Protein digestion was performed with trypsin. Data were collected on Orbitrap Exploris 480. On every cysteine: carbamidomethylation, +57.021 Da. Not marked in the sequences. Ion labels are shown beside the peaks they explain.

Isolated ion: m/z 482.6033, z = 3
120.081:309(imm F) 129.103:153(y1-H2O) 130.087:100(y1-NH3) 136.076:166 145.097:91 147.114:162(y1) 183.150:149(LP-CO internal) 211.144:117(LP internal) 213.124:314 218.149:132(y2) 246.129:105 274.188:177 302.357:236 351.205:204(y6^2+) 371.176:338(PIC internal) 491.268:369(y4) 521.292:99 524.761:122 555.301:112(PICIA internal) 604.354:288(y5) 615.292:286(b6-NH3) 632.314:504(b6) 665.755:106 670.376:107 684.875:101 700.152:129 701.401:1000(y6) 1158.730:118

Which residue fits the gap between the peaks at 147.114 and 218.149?
Delta = 71.035; match: alanine (A) (residue mass 71.037).

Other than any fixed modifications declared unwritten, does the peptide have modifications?
No, none.

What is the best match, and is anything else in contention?
KQGFGNLPICIAK (99%)

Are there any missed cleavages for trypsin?
Count: 1. Location: after K1.

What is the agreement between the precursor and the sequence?
Theoretical m/z = 482.6026, thus error = +1.4 ppm.